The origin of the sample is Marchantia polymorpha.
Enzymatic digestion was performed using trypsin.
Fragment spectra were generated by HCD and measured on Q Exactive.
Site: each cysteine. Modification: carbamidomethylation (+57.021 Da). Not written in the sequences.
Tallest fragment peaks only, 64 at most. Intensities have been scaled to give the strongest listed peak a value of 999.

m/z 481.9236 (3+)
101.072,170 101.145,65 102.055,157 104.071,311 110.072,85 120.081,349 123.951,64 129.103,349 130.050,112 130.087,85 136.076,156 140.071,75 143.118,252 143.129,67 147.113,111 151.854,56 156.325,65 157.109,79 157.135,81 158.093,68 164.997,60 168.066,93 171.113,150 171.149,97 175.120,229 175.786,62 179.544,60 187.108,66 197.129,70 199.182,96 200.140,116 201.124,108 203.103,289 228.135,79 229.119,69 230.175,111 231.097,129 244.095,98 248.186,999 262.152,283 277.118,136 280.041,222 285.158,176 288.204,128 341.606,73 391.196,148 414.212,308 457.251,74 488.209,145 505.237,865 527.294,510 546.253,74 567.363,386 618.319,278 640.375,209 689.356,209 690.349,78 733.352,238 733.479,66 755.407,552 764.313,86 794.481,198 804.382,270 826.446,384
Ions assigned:
- imm. Q, 101.072
- imm. E, 102.055
- y1-H2O, 157.109
- y1-NH3, 158.093
- y1, 175.120
- y2, 262.152
- y3, 391.196
- b3, 414.212
- y4-NH3, 488.209
- y4, 505.237
- b4, 527.294
- y5, 618.319
- b5, 640.375
- y6, 689.356
- b6, 755.407
- y7, 804.382
- b7, 826.446
Candidate: RQELLDALNESR
Estimated confidence: firm, 99%
Mods: none | Elemental formula: C59H102N20O22 | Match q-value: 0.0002 | Order not fixed by the main ion series: R1-E3